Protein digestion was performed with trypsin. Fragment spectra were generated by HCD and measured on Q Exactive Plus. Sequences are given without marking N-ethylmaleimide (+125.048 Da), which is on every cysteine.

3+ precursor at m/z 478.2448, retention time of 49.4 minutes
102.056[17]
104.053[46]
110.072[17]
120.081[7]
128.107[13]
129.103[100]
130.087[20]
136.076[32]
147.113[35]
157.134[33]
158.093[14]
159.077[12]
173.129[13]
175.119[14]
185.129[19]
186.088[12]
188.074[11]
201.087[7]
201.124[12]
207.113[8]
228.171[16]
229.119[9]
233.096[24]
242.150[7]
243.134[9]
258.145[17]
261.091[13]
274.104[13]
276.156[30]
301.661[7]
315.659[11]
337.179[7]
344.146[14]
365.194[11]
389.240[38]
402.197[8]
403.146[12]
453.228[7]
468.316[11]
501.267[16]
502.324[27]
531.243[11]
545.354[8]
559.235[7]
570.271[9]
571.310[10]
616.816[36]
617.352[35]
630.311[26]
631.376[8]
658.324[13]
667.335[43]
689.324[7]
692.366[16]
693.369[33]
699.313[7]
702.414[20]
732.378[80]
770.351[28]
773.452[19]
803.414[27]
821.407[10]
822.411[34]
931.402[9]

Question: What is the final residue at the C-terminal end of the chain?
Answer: K, lysine.

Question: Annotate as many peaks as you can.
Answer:
147.113  y1 +K
276.156  y2 +E
389.240  y3 +L
502.324  y4 +L
617.352  y5 +D
732.378  y6 +D
803.414  y7 +A
667.335  y12^2+
228.171  b2 +VK
501.267  b5 +TGD
630.311  b6 +E
315.659  b6^2+
931.402  b9 +ADD
129.103  y1-H2O
130.087  y1-NH3
258.145  y2-H2O
658.324  y12-H2O^2+
274.104  TGD internal
344.146  DDL internal
402.197  KTGD internal
403.146  TGDE internal
102.056  imm(E)

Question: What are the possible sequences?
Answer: VKTGDEADDLLEK
Reliability: 0.99
Other contenders: none close

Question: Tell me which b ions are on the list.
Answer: b2, b5, b6 and b9.

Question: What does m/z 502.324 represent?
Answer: For m/z 502.324, the assignment is y4: the last 4 residues (LLEK), charge 1+.

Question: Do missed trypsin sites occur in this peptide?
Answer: 1 left uncut: after K2.